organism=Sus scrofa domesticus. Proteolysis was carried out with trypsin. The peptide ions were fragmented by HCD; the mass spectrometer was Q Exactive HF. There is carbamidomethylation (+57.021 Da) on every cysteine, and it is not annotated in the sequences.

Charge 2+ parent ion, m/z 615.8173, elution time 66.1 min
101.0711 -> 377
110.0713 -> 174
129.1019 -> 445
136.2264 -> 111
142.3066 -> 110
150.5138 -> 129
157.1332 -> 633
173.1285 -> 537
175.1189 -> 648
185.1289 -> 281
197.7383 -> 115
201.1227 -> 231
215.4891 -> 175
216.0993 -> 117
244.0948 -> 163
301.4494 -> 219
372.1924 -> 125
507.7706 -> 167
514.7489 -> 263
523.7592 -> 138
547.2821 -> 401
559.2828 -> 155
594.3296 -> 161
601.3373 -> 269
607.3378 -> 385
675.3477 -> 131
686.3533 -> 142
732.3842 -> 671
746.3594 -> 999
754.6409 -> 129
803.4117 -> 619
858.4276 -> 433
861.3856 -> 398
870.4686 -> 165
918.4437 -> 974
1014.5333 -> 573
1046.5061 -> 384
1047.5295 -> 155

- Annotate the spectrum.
  * 175.12 = y1 +R
* 732.38 = y6
* 803.41 = y7 +A
* 918.44 = y8 +D
* 1046.51 = y9 +Q
* 523.76 = y9^2
* 185.13 = b2 +AL
* 514.75 = y9-H2O^2
* 157.13 = a2
* 244.09 = int(DAG)
* 101.07 = immonium Q

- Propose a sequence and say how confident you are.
  ALQDAGCQVLR, probability 0.99

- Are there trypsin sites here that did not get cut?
  Zero missed sites.